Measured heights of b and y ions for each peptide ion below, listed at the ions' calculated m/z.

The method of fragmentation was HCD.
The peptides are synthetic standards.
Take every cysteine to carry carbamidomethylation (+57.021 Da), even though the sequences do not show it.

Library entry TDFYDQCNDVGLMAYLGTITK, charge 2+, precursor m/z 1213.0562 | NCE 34
147.113   19 "y1"
217.082   71 "b2"
248.160   77 "y2"
361.245   24 "y3"
364.150   62 "b3"
462.292   29 "y4"
519.314   100 "y5"
632.398   67 "y6"
642.241   12 "b5"
770.299   9 "b6"
795.461   54 "y7"
866.498   40 "y8"
997.539   45 "y9"
1110.623   14 "y10"
1167.644   70 "y11"
1266.713   18 "y12"
1381.740   9 "y13"
1495.782   14 "y14"

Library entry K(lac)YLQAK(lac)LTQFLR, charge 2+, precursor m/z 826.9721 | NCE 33
175.119   42 "y1"
288.203   7 "y2"
364.187   52 "b2"
435.271   11 "y3"
477.271   44 "b3"
563.330   9 "y4"
664.378   35 "y5"
676.366   5 "b5"
777.462   47 "y6"
977.578   49 "y7"
1048.615   100 "y8"
1176.674   93 "y9"
1289.758   85 "y10"
1452.821   17 "y11"

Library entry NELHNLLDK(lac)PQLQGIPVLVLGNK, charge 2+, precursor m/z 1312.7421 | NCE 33
147.113   7 "y1"
244.093   12 "b2"
261.156   11 "y2"
318.177   26 "y3"
357.177   7 "b3"
431.261   45 "y4"
494.236   30 "b4"
530.330   23 "y5"
608.279   39 "b5"
643.414   23 "y6"
687.854   2 "b11^2+"
721.363   41 "b6"
742.482   3 "y7"
744.396   2 "b12^2+"
808.426   1 "b13^2+"
834.447   21 "b7"
836.936   12 "b14^2+"
839.535   100 "y8"
893.478   2 "b15^2+"
949.474   36 "b8"
952.619   4 "y9"
1009.640   14 "y10"
1134.657   1 "y20^2+"
1137.699   5 "y11"
1149.590   52 "b9"
1246.643   2 "b10"
1250.783   5 "y12"
1374.701   6 "b11"
1475.894   28 "y14"
1487.785   6 "b12"
1615.844   4 "b13"
1672.865   7 "b14"
1676.010   6 "y15"
1785.949   10 "b15"
1791.037   3 "y16"
1904.122   3 "y17"

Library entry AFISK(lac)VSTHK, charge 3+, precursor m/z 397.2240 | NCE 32
147.113   100 "y1"
219.113   43 "b2"
284.172   18 "y2"
332.197   5 "b3"
385.219   23 "y3"
386.222   21 "y6^2+"
403.226   2 "b7^2+"
419.229   3 "b4"
429.738   76 "y7^2+"
472.251   51 "y4"
486.280   74 "y8^2+"
559.814   12 "y9^2+"
571.320   56 "y5"
619.345   2 "b5"
771.436   31 "y6"
858.468   82 "y7"
971.552   2 "y8"

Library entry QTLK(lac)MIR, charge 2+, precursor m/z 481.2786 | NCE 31
175.119   62 "y1"
230.114   10 "b2"
288.203   39 "y2"
310.183   13 "y4^2+"
343.198   10 "b3"
366.725   17 "y5^2+"
417.249   3 "y6^2+"
419.243   100 "y3"
543.314   1 "b4"
619.360   73 "y4"
674.354   1 "b5"
732.444   57 "y5"
787.438   1 "b6"
833.491   14 "y6"

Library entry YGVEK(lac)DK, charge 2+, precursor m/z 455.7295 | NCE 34
147.113   7 "y1"
221.092   26 "b2"
262.140   20 "y2"
320.160   2 "b3"
345.687   1 "y5^2+"
449.203   1 "b4"
462.256   41 "y3"
591.298   42 "y4"
649.319   1 "b5"
690.367   27 "y5"
747.388   100 "y6"

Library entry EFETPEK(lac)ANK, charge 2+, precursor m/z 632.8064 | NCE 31
147.113   19 "y1"
261.156   10 "y2"
277.118   21 "b2"
332.193   8 "y3"
379.706   25 "y6^2+"
406.161   5 "b3"
430.230   6 "y7^2+"
467.214   1 "b7^2+"
507.209   1 "b4"
532.309   11 "y4"
661.352   10 "y5"
733.304   1 "b6"
758.404   100 "y6"
859.452   24 "y7"
988.495   19 "y8"
1004.457   1 "b8"
1118.500   1 "b9"
1135.563   1 "y9"

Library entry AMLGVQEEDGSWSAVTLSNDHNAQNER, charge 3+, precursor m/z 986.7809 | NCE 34
175.119   36 "y1"
203.085   67 "b2"
304.162   7 "y2"
316.169   11 "b3"
373.190   45 "b4"
418.204   17 "y3"
472.259   12 "b5"
546.263   22 "y4"
592.756   11 "y10^2+"
617.300   36 "y5"
649.298   7 "y11^2+"
699.821   20 "y12^2+"
731.343   40 "y6"
749.356   21 "y13^2+"
784.874   18 "y14^2+"
828.390   20 "y15^2+"
868.402   61 "y7"
921.430   12 "y16^2+"
983.429   20 "y8"
993.457   35 "y18^2+"
1050.970   21 "y19^2+"
1097.472   25 "y9"
1115.491   10 "y20^2+"
1171.521   14 "b22^2+"
1180.013   17 "y21^2+"
1184.504   90 "y10"
1297.588   46 "y11"
1398.636   100 "y12"
1497.704   30 "y13"
1568.741   24 "y14"
1655.773   29 "y15"